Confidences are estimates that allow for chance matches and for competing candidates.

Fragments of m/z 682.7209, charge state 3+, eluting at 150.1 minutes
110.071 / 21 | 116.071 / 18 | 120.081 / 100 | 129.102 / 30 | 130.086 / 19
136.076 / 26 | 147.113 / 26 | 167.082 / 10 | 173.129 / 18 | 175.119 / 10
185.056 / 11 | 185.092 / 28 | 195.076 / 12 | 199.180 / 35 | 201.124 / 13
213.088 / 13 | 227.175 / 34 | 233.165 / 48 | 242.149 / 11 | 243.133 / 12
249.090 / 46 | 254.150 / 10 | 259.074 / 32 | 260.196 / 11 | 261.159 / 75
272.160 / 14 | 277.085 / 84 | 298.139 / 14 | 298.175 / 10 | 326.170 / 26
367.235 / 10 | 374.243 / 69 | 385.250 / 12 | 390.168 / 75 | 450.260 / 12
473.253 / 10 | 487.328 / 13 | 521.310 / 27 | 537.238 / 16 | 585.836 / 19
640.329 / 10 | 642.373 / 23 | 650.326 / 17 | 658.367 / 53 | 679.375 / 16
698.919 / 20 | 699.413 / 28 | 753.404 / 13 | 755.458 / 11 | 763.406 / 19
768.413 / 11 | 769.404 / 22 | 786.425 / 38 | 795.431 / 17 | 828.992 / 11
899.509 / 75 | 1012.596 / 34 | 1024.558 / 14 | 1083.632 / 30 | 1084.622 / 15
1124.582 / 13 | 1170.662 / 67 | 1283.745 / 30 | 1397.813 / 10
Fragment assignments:
y1 +K 147.113
y2 +L 260.196
y3 +N 374.243
y4 +F 521.310
y4++ 261.159
y5 +H 658.367
y6 +Q 786.425
y7 +L 899.509
y7++ 450.260
y8 +I 1012.596
y9 +A 1083.632
y10 +S 1170.662
y10++ 585.836
y11 +L 1283.745
y11++ 642.373
y12++ +L 698.919
y13++ +L 755.458
y14++ +F 828.992
b2 +M[+15.9949]E 277.085
b3 +L 390.168
b4 +F 537.238
b5 +L 650.326
b6 +L 763.406
y1-H2O 129.102
y1-NH3 130.086
y6-NH3 769.404
b2-CH4SO 213.088
b2-H2O 259.074
b3-CH4SO 326.170
a2 249.090
int. LS-CO 173.129
int. LL-CO 199.180
int. LS 201.124
int. LL 227.175
int. LQ 242.149
int. EL 243.133
int. LSA-H2O 254.150
int. LSA 272.160
int. LFLL 487.328
imm H 110.071
imm F 120.081
First choice: M[+15.9949]ELFLLLSAILQHFNLK (near certain, 99%)
Modified residues: oxidation on M1
Chemical formula: C97H156N22O24S
Explained intensity: 78%
From protein: Cytochrome P450 2E1 (Cyp2e1, Q05421)
Precursor neutral mass: 2045.141 Da
Stretches of unproven order: M1-E2

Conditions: In terms of species, the sample is from Mus musculus. Digestion: trypsin.